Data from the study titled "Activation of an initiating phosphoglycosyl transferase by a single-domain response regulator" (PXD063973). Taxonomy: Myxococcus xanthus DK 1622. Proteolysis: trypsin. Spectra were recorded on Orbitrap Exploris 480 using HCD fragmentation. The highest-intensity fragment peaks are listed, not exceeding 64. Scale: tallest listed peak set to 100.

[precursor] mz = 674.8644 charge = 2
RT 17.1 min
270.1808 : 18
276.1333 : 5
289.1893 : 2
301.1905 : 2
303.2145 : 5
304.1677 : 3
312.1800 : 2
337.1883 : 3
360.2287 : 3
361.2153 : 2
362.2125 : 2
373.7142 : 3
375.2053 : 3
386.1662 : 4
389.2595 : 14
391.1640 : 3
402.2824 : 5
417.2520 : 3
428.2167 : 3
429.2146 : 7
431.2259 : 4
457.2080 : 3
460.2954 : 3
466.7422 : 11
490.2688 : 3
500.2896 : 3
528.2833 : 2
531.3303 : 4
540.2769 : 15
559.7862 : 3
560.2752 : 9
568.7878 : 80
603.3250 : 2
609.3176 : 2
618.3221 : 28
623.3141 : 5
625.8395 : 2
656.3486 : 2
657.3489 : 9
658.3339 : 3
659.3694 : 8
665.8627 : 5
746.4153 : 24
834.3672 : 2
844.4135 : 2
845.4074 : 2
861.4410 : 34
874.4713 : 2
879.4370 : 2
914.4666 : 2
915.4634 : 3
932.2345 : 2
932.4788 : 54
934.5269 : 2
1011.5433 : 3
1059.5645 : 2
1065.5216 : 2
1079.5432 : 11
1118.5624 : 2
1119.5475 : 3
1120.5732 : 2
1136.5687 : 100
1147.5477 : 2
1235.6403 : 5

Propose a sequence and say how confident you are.
LVGFADSQEVKR
P(correct): 99%

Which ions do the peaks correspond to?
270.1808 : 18 b(3)
276.1333 : 5 GFA internal
289.1893 : 2 n/a
301.1905 : 2 n/a
303.2145 : 5 y(2)
304.1677 : 3 VGF internal
312.1800 : 2 n/a
337.1883 : 3 n/a
360.2287 : 3 n/a
361.2153 : 2 n/a
362.2125 : 2 n/a
373.7142 : 3 y(6)^2
375.2053 : 3 VGFA internal
386.1662 : 4 n/a
389.2595 : 14 n/a
391.1640 : 3 GFAD internal
402.2824 : 5 y(3)
417.2520 : 3 b(4)
428.2167 : 3 n/a
429.2146 : 7 n/a
431.2259 : 4 y(7)^2
457.2080 : 3 n/a
460.2954 : 3 n/a
466.7422 : 11 y(8)^2
490.2688 : 3 n/a
500.2896 : 3 n/a
528.2833 : 2 n/a
531.3303 : 4 y(4)
540.2769 : 15 y(9)^2
559.7862 : 3 y(10)-H2O^2
560.2752 : 9 y(10)-NH3^2
568.7878 : 80 y(10)^2
603.3250 : 2 n/a
609.3176 : 2 y(11)-H2O^2
618.3221 : 28 y(11)^2
623.3141 : 5 n/a
625.8395 : 2 n/a
656.3486 : 2 n/a
657.3489 : 9 n/a
658.3339 : 3 n/a
659.3694 : 8 n/a
665.8627 : 5 parent-H2O^2
746.4153 : 24 y(6)
834.3672 : 2 n/a
844.4135 : 2 y(7)-NH3
845.4074 : 2 n/a
861.4410 : 34 y(7)
874.4713 : 2 n/a
879.4370 : 2 n/a
914.4666 : 2 y(8)-H2O
915.4634 : 3 y(8)-NH3
932.2345 : 2 n/a
932.4788 : 54 y(8)
934.5269 : 2 n/a
1011.5433 : 3 n/a
1059.5645 : 2 n/a
1065.5216 : 2 n/a
1079.5432 : 11 y(9)
1118.5624 : 2 y(10)-H2O
1119.5475 : 3 y(10)-NH3
1120.5732 : 2 n/a
1136.5687 : 100 y(10)
1147.5477 : 2 n/a
1235.6403 : 5 y(11)

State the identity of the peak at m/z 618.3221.
Assignment for m/z 618.3221: y(11)^2, i.e. the last 11 residues (VGFADSQEVKR), charge 2+.

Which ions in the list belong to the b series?
b3 and b4.

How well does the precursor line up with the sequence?
m/z (calc) = 674.8646; error = -0.3 ppm.

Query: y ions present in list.
y2, y3, y4, y6, y7, y8, y9, y10 and y11.